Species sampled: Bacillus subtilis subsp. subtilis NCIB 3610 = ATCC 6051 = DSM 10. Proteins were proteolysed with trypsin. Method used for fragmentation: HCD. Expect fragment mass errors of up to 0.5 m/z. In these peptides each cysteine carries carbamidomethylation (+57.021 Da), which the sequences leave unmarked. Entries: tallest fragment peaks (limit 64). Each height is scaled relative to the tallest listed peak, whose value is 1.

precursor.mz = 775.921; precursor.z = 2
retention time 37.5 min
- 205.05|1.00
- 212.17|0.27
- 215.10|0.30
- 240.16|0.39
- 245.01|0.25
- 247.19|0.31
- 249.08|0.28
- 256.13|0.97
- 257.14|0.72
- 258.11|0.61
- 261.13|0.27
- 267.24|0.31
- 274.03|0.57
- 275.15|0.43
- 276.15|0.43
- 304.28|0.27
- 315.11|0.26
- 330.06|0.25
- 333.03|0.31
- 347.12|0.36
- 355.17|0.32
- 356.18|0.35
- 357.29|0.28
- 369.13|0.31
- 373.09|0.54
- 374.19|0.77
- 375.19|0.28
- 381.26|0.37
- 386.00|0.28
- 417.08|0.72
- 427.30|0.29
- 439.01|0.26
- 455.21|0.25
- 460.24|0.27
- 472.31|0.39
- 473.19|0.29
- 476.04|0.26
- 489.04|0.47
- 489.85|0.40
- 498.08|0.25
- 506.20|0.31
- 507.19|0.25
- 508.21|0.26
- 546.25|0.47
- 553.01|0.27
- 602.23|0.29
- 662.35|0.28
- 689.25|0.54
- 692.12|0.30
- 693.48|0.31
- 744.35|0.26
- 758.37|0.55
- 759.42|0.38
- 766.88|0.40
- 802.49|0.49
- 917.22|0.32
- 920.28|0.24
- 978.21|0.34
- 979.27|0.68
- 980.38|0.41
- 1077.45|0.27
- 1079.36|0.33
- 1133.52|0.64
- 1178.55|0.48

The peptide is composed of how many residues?
The peptide has 13 residues.

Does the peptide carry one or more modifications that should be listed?
No reportable modification.

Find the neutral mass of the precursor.
Taking the proton mass 1.00728 off the m/z and then multiplying by 2 gives 1549.827 Da.

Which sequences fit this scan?
1) EHNLHIAYLLAEK (secure, 99%)

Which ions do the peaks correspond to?
| m/z | ion |
|---|---|
| 249.08 | b2-H2O+ |
| 267.24 | b2+ |
| 276.15 | y2+ |
| 330.06 | y3-NH3+ |
| 347.12 | y3+ |
| 381.26 | b3+ |
| 460.24 | y4+ |
| 476.04 | b4-H2O+ |
| 744.35 | b6+ |
| 766.88 | prec-H2O++ |

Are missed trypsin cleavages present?
Missed cleavages: none.

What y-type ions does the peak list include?
y2, y3 and y4.

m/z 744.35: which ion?
Assignment for m/z 744.35: b6+, i.e. the first 6 residues (EHNLHI), charge 1+.

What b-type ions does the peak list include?
b2, b3 and b6.